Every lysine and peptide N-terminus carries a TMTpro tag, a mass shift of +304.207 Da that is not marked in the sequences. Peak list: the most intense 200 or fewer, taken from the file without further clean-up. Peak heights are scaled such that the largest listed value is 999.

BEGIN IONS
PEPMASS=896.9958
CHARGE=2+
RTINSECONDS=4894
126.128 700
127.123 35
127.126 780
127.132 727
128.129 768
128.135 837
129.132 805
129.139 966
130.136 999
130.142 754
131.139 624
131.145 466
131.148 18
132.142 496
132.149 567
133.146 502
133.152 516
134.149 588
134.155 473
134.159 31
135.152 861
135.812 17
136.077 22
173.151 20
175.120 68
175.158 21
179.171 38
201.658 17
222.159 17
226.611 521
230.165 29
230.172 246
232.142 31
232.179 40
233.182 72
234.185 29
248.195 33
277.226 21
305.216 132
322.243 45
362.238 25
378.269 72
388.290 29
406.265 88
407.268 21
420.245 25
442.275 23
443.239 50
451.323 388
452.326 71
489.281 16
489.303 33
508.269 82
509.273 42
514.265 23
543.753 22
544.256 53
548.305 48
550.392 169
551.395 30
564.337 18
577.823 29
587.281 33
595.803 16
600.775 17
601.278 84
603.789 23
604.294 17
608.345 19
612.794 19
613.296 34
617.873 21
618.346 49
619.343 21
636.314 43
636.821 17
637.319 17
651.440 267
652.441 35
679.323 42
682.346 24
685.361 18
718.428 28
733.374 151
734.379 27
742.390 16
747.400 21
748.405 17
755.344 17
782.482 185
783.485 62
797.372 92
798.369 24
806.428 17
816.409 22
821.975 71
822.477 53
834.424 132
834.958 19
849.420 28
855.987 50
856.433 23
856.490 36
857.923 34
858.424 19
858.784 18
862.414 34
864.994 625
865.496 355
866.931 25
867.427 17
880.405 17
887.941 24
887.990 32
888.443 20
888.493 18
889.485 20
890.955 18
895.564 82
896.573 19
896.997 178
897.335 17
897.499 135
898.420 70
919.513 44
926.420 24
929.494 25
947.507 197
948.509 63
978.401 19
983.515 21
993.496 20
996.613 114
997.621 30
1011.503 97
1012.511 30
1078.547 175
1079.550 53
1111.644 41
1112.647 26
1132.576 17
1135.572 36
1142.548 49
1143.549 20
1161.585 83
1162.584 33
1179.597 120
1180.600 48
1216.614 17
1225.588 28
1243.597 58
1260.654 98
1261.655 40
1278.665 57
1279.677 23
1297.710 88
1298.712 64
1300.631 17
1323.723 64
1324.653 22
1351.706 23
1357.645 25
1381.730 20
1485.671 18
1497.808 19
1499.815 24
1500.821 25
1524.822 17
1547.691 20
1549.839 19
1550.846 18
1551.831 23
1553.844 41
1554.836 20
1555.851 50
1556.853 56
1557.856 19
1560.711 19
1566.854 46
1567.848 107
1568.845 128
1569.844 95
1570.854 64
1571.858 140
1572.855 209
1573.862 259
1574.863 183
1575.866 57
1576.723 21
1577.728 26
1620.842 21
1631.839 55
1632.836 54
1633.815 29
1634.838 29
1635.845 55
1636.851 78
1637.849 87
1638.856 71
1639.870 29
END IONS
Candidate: TM[+15.9949]EDTLMTVK
Conf.: 0.99
Molecular formula: C64[13C]14H135N13[15N]4O25S2
Theoretical neutral mass: 1791.9608 Da
Error: +9.1 ppm
Observed mass: 1791.977 Da
Order taken from the database: M2-E3, T5-L6
Peak identities:
- 451.32: y1
- 550.39: y2
- 651.44: y3
- 782.48: y4
- 996.61: y6
- 1111.64: y7
- 406.27: b1
- 682.35: b3
- 797.37: b4
- 1011.50: b6
- 1142.55: b7
- 1243.60: b8
- 1323.72: y9-CH4SO
- 685.36: y9-H2O++
- 489.30: b2-CH4SO
- 618.35: b3-CH4SO
- 733.37: b4-CH4SO
- 834.42: b5-CH4SO
- 880.41: b5-H2O
- 947.51: b6-CH4SO
- 993.50: b6-H2O
- 1078.55: b7-CH4SO
- 1179.60: b8-CH4SO
- 1225.59: b8-H2O
- 1278.67: b9-CH4SO
- 1324.65: b9-H2O
- 378.27: a1
- 983.52: a6
- 864.99: precursor-CH4SO++
- 887.99: precursor-H2O++
- 897.00: precursor++
- 305.22: tag ion
- 126.13: reporter
- 127.12: reporter
- 127.13: reporter
- 127.13: reporter
- 128.13: reporter
- 128.14: reporter
- 129.13: reporter
- 129.14: reporter
- 130.14: reporter
- 130.14: reporter
- 131.14: reporter
- 131.15: reporter
- 131.15: reporter
- 132.14: reporter
- 132.15: reporter
- 133.15: reporter
- 133.15: reporter
- 134.15: reporter
- 134.16: reporter
- 134.16: reporter
- 135.15: reporter
- 407.27: b1 13C
- 452.33: y1 13C
- 551.40: y2 13C
- 652.44: y3 13C
- 734.38: b4-CH4SO 13C
- 783.49: y4 13C
- 798.37: b4 13C
- 865.50: precursor-CH4SO++ 13C
- 888.49: precursor-H2O++ 13C
- 897.50: precursor++ 13C
- 948.51: b6-CH4SO 13C
- 997.62: y6 13C
- 1012.51: b6 13C
- 1079.55: b7-CH4SO 13C
- 1112.65: y7 13C
- 1143.55: b7 13C
- 1180.60: b8-CH4SO 13C
- 1279.68: b9-CH4SO 13C

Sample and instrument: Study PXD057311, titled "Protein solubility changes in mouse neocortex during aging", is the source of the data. Species sampled: Mus musculus. Conditions of this sample: run type: fraction series; material: neocortex; fraction: basic pH fraction 64. The protein sample was treated with trypsin for digestion. These are HCD spectra acquired on Orbitrap Exploris 480.